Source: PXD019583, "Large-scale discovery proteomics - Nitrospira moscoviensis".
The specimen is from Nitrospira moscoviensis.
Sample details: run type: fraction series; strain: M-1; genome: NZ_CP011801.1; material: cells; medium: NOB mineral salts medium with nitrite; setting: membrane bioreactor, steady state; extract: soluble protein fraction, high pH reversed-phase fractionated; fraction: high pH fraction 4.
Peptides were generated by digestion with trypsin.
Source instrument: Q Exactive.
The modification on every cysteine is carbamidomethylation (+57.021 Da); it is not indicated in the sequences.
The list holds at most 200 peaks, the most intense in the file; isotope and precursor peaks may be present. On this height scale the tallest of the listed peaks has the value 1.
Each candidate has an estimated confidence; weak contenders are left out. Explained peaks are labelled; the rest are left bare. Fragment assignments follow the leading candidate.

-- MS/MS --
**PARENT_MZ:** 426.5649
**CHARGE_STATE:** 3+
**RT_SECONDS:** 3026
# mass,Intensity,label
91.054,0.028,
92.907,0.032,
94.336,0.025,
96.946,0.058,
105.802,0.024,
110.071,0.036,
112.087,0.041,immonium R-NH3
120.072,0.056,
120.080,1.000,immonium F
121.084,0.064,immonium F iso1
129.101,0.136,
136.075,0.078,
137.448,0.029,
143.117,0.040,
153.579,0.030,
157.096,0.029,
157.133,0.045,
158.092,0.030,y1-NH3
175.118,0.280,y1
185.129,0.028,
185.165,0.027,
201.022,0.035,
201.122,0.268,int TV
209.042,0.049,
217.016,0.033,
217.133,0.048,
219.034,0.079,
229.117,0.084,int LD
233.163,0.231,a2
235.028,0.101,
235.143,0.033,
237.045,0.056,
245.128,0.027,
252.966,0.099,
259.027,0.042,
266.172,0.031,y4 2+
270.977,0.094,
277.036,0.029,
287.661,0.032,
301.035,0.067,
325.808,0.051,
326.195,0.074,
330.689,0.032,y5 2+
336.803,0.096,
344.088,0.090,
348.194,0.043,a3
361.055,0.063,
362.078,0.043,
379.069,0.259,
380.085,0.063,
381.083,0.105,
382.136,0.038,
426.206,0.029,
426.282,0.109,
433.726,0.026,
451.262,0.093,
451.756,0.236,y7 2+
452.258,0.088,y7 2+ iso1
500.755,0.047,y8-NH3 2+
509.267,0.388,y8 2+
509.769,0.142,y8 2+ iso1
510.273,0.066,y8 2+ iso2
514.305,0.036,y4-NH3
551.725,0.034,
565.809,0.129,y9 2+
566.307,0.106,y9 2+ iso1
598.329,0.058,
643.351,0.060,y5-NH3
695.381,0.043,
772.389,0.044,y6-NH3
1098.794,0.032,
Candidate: FLDIEETVRR (99%)
Error: -3.7 ppm
Matched intensity: 55%
Bonds covered: 6 of 9
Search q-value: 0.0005
Order taken from the database: I4-E5, T7-R9